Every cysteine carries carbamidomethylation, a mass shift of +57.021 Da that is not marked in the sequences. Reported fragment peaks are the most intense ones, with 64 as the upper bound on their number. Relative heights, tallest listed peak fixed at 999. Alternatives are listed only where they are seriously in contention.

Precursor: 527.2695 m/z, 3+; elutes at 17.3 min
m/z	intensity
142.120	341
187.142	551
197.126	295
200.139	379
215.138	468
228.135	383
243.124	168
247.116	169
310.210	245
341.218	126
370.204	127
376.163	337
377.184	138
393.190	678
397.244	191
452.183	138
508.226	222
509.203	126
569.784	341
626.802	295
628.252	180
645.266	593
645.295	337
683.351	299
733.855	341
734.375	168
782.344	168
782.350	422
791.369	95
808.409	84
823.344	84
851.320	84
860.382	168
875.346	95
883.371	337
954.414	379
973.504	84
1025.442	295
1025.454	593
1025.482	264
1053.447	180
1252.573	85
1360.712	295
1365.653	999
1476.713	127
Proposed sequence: LTLNIAATHHDW[Dioxidation]R
Match confidence: 90%
Modifications: dioxidation on W12
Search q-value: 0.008
Observed mass: 1578.787 Da
Fragment ions: 1365.653 is y11+, 393.190 is y2+, 645.266 is y4+, 1025.454 is y8+, 187.142 is a2+, 215.138 is b2+, 228.135 is int LN, 200.139 is int LN-CO, 954.414 is y7+, 569.784 is y9++, 733.855 is y12++, 376.163 is y2-NH3+, 883.371 is y6+, 197.126 is b2-H2O+, 626.802 is y10++, 310.210 is b3-H2O+, 628.252 is y4-NH3+, 782.344 is y5+, 370.204 is int NIAA, 341.218 is int LNI, 1252.573 is y10+

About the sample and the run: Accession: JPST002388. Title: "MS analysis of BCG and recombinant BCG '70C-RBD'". The sample: organism: Mycobacterium bovis BCG; medium: Sauton medium; extract: SDS-PAGE gel band, in-gel trypsin digest. Proteins were subjected to digestion with trypsin. Tandem mass spectra were obtained on TripleTOF 5600.